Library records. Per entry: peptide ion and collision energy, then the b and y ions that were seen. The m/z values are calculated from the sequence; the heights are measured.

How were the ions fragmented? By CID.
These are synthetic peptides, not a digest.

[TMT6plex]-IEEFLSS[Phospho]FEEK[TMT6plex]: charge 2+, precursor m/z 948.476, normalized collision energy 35
- 343.254[16] = b1
- 376.276[85] = y1
- 472.297[20] = b2
- 474.717[5] = y5++
- 505.318[30] = y2
- 574.776[5] = y7++
- 601.339[32] = b3
- 634.361[14] = y3
- 648.310[4] = y8++
- 712.831[4] = y9++
- 748.408[47] = b4
- 777.352[8] = y10++
- 781.429[59] = y4
- 861.492[100] = b5
- 1035.460[12] = y6
- 1115.522[3] = b7
- 1148.544[11] = y7
- 1262.591[1] = b8
- 1295.612[15] = y8
- 1391.633[12] = b9
- 1424.655[5] = y9
- 1520.676[15] = b10
- 1553.697[3] = y10

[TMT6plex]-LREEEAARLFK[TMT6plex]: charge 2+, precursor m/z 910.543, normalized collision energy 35
- 343.254[9] = b1
- 376.276[26] = y1
- 499.355[26] = b2
- 523.344[22] = y2
- 592.833[17] = b8++
- 628.398[39] = b3
- 636.428[43] = y3
- 649.375[9] = b9++
- 722.909[65] = b10++
- 739.420[17] = y10++
- 757.441[70] = b4
- 792.529[13] = y4
- 863.566[13] = y5
- 886.483[78] = b5
- 934.604[100] = y6
- 957.520[9] = b6
- 1028.557[9] = b7
- 1063.646[78] = y7
- 1184.658[13] = b8
- 1192.689[39] = y8
- 1321.731[35] = y9
- 1444.811[13] = b10

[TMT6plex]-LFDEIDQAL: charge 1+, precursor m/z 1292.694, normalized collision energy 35
- 490.323[3] = b2
- 559.309[3] = y5
- 605.350[29] = b3
- 688.351[3] = y6
- 734.392[19] = b4
- 847.476[17] = b5
- 950.447[1] = y8
- 962.503[73] = b6
- 1090.562[38] = b7
- 1161.599[100] = b8

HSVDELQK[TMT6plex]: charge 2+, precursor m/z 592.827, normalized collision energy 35
- 225.098[54] = b2
- 324.167[20] = b3
- 376.276[89] = y1
- 431.248[7] = y5++
- 439.194[58] = b4
- 480.782[2] = y6++
- 504.334[100] = y2
- 524.298[17] = y7++
- 568.236[49] = b5
- 617.418[79] = y3
- 681.320[56] = b6
- 746.461[73] = y4
- 809.379[39] = b7
- 861.488[84] = y5
- 960.556[95] = y6
- 1047.588[43] = y7

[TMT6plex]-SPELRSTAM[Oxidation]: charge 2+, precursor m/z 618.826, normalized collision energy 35
- 317.202[43] = b1
- 406.745[14] = b5++
- 536.303[57] = b8++
- 543.298[100] = b3
- 694.355[57] = y6
- 920.451[57] = y8

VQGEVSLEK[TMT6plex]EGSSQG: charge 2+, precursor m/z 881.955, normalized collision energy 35
- 285.156[3] = b3
- 291.130[3] = y3
- 414.198[12] = b4
- 435.183[6] = y5
- 513.267[12] = b5
- 564.226[22] = y6
- 582.309[6] = y9++
- 600.299[9] = b6
- 625.825[3] = y10++
- 664.867[12] = b10++
- 675.359[12] = y11++
- 693.377[9] = b11++
- 713.383[12] = b7
- 736.893[16] = b12++
- 739.880[12] = y12++
- 768.391[41] = y13++
- 780.409[28] = b13++
- 832.420[19] = y14++
- 842.425[25] = b8
- 844.439[100] = b14++
- 921.484[38] = y7
- 1050.526[44] = y8
- 1163.611[12] = y9
- 1199.683[31] = b9
- 1250.643[44] = y10
- 1328.726[34] = b10
- 1349.711[6] = y11
- 1385.747[9] = b11
- 1472.779[16] = b12
- 1535.775[16] = y13
- 1559.811[6] = b13

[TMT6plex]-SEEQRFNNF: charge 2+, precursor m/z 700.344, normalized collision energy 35
- 280.129[1] = y2
- 317.202[7] = b1
- 430.227[14] = b5++
- 446.245[22] = b2
- 503.761[4] = b6++
- 541.241[1] = y4
- 560.783[21] = b7++
- 575.287[66] = b3
- 617.804[100] = b8++
- 703.346[4] = b4
- 825.400[55] = y6
- 859.447[4] = b5
- 954.443[19] = y7
- 1006.516[2] = b6
- 1083.485[7] = y8
- 1120.558[3] = b7

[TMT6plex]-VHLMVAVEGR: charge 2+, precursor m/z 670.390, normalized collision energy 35
- 232.140[26] = y2
- 329.239[31] = b1
- 361.183[4] = y3
- 405.249[19] = b5++
- 440.767[24] = b6++
- 460.251[3] = y4
- 466.298[33] = b2
- 490.302[4] = b7++
- 506.274[15] = y9++
- 531.289[17] = y5
- 554.823[8] = b8++
- 579.382[29] = b3
- 583.334[5] = b9++
- 630.357[18] = y6
- 710.422[51] = b4
- 761.397[39] = y7
- 809.490[24] = b5
- 874.482[37] = y8
- 880.528[22] = b6
- 979.596[20] = b7
- 1011.540[100] = y9
- 1108.639[39] = b8
- 1165.660[6] = b9

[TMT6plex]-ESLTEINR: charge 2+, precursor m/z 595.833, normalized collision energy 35
- 175.119[7] = y1
- 289.162[3] = y2
- 359.213[22] = b1
- 402.246[64] = y3
- 446.245[12] = b2
- 531.289[9] = y4
- 559.329[19] = b3
- 632.336[11] = y5
- 660.377[19] = b4
- 745.420[15] = y6
- 789.419[100] = b5
- 832.452[40] = y7
- 902.503[40] = b6
- 1016.546[38] = b7

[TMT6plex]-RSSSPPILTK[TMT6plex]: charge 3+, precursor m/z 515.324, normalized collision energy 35
- 193.639[1] = b1++
- 237.155[2] = b2++
- 280.671[3] = b3++
- 295.707[1] = y3++
- 324.187[7] = b4++
- 372.714[8] = b5++
- 376.276[34] = y1
- 386.271[3] = b1
- 400.776[5] = y5++
- 421.240[61] = b6++
- 449.302[17] = y6++
- 473.303[10] = b2
- 477.323[100] = y2
- 492.818[8] = y7++
- 534.324[39] = b8++
- 536.334[2] = y8++
- 560.335[2] = b3
- 579.850[2] = y9++
- 584.848[9] = b9++
- 590.407[45] = y3
- 647.367[6] = b4
- 703.492[10] = y4
- 800.544[11] = y5
- 897.597[5] = y6
- 954.557[7] = b7
- 1067.641[1] = b8

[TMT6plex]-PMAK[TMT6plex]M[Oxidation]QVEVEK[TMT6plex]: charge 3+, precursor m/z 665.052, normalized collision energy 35
- 376.276[33] = y1
- 581.330[33] = b6++
- 604.387[67] = y3
- 630.864[33] = b7++
- 695.385[33] = b8++
- 733.429[67] = y4
- 886.558[100] = b4

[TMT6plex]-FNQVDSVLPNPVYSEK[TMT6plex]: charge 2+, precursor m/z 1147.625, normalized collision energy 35
- 376.276[10] = y1
- 377.239[5] = b1
- 491.282[7] = b2
- 505.318[6] = y2
- 592.350[21] = y3
- 619.340[19] = b3
- 718.409[17] = b4
- 755.414[30] = y4
- 833.435[96] = b5
- 854.482[2] = y5
- 902.488[7] = y14++
- 920.468[28] = b6
- 951.535[47] = y6
- 1019.536[63] = b7
- 1065.578[9] = y7
- 1132.620[63] = b8
- 1162.631[100] = y8
- 1229.673[2] = b9
- 1275.715[52] = y9
- 1343.716[18] = b10
- 1374.783[7] = y10
- 1461.815[60] = y11
- 1539.837[9] = b12
- 1576.842[16] = y12
- 1675.910[6] = y13
- 1702.900[7] = b13
- 1803.969[1] = y14
- 1918.012[3] = y15
- 1918.975[7] = b15